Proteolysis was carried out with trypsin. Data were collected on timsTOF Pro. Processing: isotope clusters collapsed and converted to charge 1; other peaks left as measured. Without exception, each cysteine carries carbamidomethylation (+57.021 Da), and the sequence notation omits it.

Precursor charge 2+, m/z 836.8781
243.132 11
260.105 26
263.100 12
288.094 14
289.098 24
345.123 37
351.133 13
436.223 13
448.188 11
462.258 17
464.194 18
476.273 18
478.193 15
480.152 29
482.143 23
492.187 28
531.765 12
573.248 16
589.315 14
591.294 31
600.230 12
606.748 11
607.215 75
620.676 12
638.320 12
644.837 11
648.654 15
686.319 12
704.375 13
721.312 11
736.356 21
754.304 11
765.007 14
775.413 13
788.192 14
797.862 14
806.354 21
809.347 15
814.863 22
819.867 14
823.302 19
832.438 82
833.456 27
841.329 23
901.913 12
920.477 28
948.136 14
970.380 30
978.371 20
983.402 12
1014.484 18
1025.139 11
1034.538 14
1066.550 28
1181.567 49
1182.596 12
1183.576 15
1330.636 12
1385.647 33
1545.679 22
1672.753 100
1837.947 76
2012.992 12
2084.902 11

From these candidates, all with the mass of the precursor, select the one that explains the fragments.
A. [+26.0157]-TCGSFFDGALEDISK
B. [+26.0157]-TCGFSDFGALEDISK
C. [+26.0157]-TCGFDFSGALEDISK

The answer is C.

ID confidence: good
Peak annotations: 462.258 [y4], 591.294 [y5], 704.375 [y6], 775.413 [y7], 832.438 [y8], 1066.550 [y10], 1181.567 [y11], 1385.647 [y13], 1545.679 [y14], 345.123 [b3], 492.187 [b4], 607.215 [b5], 841.329 [b7], 823.302 [b7-H2O], 260.105 [a2], 464.194 [a4], 1672.753 [parent], 480.152 [int CGFD]